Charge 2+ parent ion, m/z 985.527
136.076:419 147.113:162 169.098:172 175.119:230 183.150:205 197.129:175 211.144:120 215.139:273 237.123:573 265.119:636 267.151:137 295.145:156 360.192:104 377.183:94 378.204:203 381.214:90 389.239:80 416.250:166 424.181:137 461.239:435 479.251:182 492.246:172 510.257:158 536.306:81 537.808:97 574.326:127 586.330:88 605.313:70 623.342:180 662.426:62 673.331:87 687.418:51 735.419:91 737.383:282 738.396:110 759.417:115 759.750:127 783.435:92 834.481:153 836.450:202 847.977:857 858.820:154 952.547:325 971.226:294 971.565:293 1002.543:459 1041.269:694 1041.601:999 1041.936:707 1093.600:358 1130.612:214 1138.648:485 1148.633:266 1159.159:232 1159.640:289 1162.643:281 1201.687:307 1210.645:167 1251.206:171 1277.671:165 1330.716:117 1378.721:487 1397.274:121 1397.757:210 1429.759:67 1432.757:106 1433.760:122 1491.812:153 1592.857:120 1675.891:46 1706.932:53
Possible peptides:
1. TYLTITEAQLVNSFLEK [0.99]
Mods: none
Molecular formula: C90H144N20O29
Matched intensity: 31%
Species: Mus musculus
Neutral mass: 1969.039 Da
Ion assignments:
136.076  Y immonium
147.113  y1
237.123  a2
265.119  b2
360.192  b3-18
378.204  b3
389.239  y3
461.239  b4-18
479.251  b4
536.306  y4
574.326  b5-18
623.342  y5
737.383  y6
836.450  y7
1130.612  y10-18
1148.633  y10
1277.671  y11
1378.721  y12
1491.812  y13
1592.857  y14

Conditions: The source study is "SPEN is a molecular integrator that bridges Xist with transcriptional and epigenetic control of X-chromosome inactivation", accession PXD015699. The biological material was derived from Mus musculus. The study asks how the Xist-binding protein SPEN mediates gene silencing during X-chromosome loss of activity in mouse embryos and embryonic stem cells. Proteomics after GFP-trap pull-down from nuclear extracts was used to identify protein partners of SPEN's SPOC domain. Sample details: material: nuclear extract; extract: GFP-trap immunoprecipitate. The sample was digested using trypsin. Fragment spectra were generated by HCD and measured on Q Exactive HF-X.